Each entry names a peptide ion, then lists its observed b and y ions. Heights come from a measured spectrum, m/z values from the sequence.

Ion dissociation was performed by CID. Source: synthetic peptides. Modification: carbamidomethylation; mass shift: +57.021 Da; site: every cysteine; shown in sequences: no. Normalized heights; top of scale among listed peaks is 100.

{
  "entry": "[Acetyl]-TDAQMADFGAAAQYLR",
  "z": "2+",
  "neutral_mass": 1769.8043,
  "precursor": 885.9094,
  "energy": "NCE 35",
  "mz": [259.09,288.20,330.13,425.23,451.27,458.19,556.28,579.32,589.23,591.80,650.36,657.32,660.27,721.40,756.87,775.29,792.44,814.38,849.46,922.36,979.38,996.53,1050.42,1111.55,1121.46,1182.59,1192.49,1313.63,1320.55,1441.69,1483.62,1596.70],
  "I": [1,11,16,3,48,21,1,86,55,2,100,8,43,96,8,28,39,12,89,48,45,42,73,51,72,35,66,14,7,3,13,26],
  "annotation": ["b2","y2","b3","y8^2+","y3","b4","y10^2+","y4","b5","y11^2+","y5","y12^2+","b6","y6","y14^2+","b7","y7","y15^2+","y8","b8","b9","y9","b10","y10","b11","y11","b12","y12","b13","y13","b14","b15"]
}

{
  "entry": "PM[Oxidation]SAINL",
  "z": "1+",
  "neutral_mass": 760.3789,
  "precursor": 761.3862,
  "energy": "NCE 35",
  "mz": [245.10,246.14,332.13,359.23,403.16,430.27,516.25,517.30,630.29],
  "I": [20,2,20,2,44,3,100,18,80],
  "annotation": ["b2","y2","b3","y3","b4","y4","b5","y5","b6"]
}

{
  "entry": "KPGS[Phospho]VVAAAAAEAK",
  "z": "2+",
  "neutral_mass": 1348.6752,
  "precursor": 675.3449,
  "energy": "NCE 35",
  "mz": [218.15,226.15,283.18,316.17,347.19,360.18,401.23,418.23,431.22,450.17,466.73,489.27,502.25,549.24,560.30,562.77,566.77,602.29,611.30,631.34,648.31,702.38,719.35,790.39,801.45,861.42,900.51,932.46,1003.50,1067.51,1124.53,1132.54,1203.58,1221.59],
  "I": [14,41,2,1,6,1,4,13,5,5,2,13,6,9,18,13,7,7,49,30,100,44,9,8,41,8,37,9,8,29,67,31,16,9],
  "annotation": ["y2","b2","b3","y7^2+","y3","b7^2+","y9^2+","y4","b9^2+","b4","b10^2+","y5","b11^2+","b5","y6","y12^2+","b12^2+","b13^2+","y13^2+","y7","b6","y8","b7","b8","y9","b9","y10","b10","b11","y11","y12","b12","b13","y13"]
}